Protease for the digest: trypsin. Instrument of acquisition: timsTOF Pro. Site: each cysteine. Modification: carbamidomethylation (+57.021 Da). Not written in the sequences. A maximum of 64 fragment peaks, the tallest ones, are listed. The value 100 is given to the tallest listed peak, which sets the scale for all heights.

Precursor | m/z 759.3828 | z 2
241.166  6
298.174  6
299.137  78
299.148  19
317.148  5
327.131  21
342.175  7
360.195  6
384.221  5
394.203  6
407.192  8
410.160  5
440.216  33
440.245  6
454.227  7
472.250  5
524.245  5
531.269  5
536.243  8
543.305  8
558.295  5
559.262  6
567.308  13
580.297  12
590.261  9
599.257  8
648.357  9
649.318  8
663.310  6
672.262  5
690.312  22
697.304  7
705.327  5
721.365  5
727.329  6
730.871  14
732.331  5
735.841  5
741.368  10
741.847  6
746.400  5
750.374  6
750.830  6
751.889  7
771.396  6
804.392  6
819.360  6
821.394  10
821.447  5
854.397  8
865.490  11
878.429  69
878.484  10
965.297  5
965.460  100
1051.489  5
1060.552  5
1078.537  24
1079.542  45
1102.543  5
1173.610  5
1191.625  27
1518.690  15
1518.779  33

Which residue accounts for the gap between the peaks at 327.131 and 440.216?
The separation is 113.085, consistent with leucine or isoleucine (L/I) at residue mass 113.084.

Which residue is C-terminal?
It is lysine (K).

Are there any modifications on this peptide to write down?
None.

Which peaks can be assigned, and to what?
y9 = 965.460, a2 = 299.137, y8 = 878.429, b3 = 440.216, y11 = 1191.625, y10 = 1078.537, b2 = 327.131, y7 = 821.394, y3 = 407.192, y5 = 649.318, y4 = 536.243, prec-H2O^2+ = 750.374, y7-NH3 = 804.392, y11-H2O = 1173.610, y10-NH3^2+ = 531.269

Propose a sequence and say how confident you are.
YYILSGTALEMEK [high, 99%]

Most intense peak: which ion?
m/z 965.460 is due to y9, that is, the last 9 residues (SGTALEMEK), charge 1+.

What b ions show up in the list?
b2 and b3.